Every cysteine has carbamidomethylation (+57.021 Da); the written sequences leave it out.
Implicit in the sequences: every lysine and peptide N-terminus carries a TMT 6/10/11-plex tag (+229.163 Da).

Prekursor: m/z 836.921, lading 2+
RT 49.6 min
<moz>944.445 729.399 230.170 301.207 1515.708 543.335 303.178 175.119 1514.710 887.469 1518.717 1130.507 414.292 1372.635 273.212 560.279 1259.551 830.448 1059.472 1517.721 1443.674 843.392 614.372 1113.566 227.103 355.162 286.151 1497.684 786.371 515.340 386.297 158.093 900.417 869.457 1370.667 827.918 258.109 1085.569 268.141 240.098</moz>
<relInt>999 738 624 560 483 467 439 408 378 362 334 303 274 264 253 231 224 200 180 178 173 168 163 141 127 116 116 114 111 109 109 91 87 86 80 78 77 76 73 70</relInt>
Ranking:
- ALEADTGPEQEQR	0.99
Modifications: only the fixed ones
Theoretical neutral mass: 1671.8267 Da
Explained intensity: 82%
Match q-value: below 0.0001
Measured neutral mass: 1671.827 Da
Order not fixed by the main ion series: P8-E9, Q10-E11
Peaks accounted for:
944.445  y8
729.399  b5
230.170  tag ion
301.207  b1
543.335  b3
303.178  y2
175.119  y1
887.469  b7
1130.507  y10
414.292  b2
1372.635  y12
273.212  a1
560.279  y4
1259.551  y11
830.448  b6
1059.472  y9
843.392  y7
614.372  b4
1113.566  b9
227.103  int. PE
355.162  int. PEQ
286.151  y2-NH3
786.371  y6
515.340  a3
386.297  a2
158.093  y1-NH3
869.457  b7-H2O
1370.667  b11
827.918  parent-H2O 2+
258.109  int. EQ
1085.569  a9
240.098  int. EQ-H2O

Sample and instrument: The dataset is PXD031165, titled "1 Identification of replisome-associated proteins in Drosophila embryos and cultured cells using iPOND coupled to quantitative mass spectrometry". Sample species: Drosophila melanogaster. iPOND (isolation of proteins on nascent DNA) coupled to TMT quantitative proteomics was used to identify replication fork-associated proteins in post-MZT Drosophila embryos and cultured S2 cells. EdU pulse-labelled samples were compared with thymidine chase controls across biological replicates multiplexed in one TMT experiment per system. Sample conditions: extract: iPOND streptavidin pull-down of EdU-labelled nascent chromatin; multiplexed conditions: EdU pulse and thymidine chase replicates. Digested with trypsin. Fragmentation | HCD.